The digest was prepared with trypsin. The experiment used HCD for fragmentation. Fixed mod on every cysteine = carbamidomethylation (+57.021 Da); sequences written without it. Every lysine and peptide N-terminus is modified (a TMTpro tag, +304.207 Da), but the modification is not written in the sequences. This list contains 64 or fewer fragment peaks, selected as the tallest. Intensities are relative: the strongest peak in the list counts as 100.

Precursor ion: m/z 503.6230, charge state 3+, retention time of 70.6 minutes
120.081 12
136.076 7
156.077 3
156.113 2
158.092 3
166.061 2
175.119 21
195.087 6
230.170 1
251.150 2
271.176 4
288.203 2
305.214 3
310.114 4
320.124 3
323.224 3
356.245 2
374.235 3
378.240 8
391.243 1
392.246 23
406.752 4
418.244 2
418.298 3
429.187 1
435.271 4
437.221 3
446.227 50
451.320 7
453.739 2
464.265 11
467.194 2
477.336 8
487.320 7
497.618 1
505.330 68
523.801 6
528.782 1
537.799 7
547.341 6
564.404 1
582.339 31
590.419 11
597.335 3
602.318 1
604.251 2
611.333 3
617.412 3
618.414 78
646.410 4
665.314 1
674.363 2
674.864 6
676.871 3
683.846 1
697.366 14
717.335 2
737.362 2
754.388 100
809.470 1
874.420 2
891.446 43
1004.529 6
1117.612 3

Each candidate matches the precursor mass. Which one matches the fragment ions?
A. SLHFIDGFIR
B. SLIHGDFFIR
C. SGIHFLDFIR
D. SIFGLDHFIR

Answer: B
The b and y ions that match come to 9 for A, 18 for B, 7 for C and 9 for D.

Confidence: 99%
Fragment assignments:
175.119  y(1)
288.203  y(2)
435.271  y(3)
582.339  y(4)
697.366  y(5)
754.388  y(6)
891.446  y(7)
446.227  y(7)++
1004.529  y(8)
1117.612  y(9)
392.246  b(1)
505.330  b(2)
618.414  b(3)
378.240  b(4)++
406.752  b(5)++
464.265  b(6)++
537.799  b(7)++
611.333  b(8)++
158.092  y(1)-NH3
271.176  y(2)-NH3
418.244  y(3)-NH3
737.362  y(6)-NH3
874.420  y(7)-NH3
437.221  y(7)-H2O++
487.320  b(2)-H2O
477.336  a(2)
590.419  a(3)
497.618  precursor-H2O+++
195.087  internal HG
251.150  internal IH
310.114  internal HGD
320.124  internal GDF
467.194  internal GDFF
120.081  immonium F
305.214  cleaved tag